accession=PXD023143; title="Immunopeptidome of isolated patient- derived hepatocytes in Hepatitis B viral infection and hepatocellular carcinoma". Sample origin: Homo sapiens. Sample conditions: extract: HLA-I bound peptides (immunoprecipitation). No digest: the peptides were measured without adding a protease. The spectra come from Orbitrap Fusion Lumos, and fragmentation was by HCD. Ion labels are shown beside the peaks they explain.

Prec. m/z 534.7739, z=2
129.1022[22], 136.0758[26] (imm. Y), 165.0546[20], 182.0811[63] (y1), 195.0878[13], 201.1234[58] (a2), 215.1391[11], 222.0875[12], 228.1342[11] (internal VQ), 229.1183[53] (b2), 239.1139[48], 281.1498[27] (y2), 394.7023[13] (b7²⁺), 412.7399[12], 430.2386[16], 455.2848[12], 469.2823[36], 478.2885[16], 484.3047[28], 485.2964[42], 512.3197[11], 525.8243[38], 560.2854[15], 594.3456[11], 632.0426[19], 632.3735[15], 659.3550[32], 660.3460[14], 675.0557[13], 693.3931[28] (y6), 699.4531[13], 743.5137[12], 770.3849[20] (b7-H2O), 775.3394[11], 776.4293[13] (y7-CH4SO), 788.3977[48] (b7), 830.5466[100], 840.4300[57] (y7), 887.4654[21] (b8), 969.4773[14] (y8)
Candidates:
1. VEM(+15.99)GKVQVY: almost certain, 99%
Modifications: oxidation on M3
Chemical formula: C47H77N11O15S
Calculated monoisotopic mass: 1067.5321 Da
Matched intensity: 43%
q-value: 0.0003
Observed mass: 1067.533 Da